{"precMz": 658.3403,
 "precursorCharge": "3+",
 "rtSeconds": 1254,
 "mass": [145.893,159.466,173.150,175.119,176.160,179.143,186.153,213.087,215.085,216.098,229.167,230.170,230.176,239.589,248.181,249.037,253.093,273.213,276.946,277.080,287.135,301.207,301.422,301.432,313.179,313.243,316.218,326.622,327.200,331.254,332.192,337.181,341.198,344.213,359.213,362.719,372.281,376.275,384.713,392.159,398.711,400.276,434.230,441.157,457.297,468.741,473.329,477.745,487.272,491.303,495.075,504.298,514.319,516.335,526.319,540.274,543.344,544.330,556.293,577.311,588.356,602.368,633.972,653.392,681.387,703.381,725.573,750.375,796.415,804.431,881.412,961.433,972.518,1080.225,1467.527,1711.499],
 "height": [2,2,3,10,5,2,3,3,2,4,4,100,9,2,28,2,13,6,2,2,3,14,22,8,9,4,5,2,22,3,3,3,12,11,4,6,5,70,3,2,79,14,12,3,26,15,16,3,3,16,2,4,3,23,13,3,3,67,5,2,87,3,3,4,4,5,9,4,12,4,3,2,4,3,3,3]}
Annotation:
230.170	whole tag
588.356	y3
398.711	b6(2+)
376.275	y1
544.330	b4
457.297	b3
516.335	a4
491.303	y2
468.741	b8-H2O(2+)
301.207	b1
400.276	b2
526.319	b4-H2O
253.093	int HD
434.230	b7(2+)
341.198	b5(2+)
796.415	b6
273.213	a1
703.381	y4
372.281	a2
804.431	y5
216.098	int TN
681.387	b5
653.392	a5
332.192	b5-H2O(2+)
213.087	int DP
477.745	b8(2+)
Best match: [TMT6plex]-AVGSHDASTNTDPDK[TMT6plex]
Assignment confidence: high
Molecular formula: C76[13C]8H135N21[15N]2O31
Mass error: +4.4 ppm
Explained intensity: 70%
Cleavages seen: 13 of 14
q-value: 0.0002
Measured neutral mass: 1971.999 Da
Order not shown by the fragments: T9-N10

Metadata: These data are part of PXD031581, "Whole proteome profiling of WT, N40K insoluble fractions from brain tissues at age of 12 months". The sample comes from Mus musculus. The sample: run type: fraction series; material: hippocampus; time: 12 months of age; extract: RIPA-insoluble fraction (8 M urea, 2% SDS); tmt mix: wild type and N40K transgenic; fraction: 25. Digestion: trypsin. Mass spectrometer: Q Exactive HF. Fragmentation method: HCD.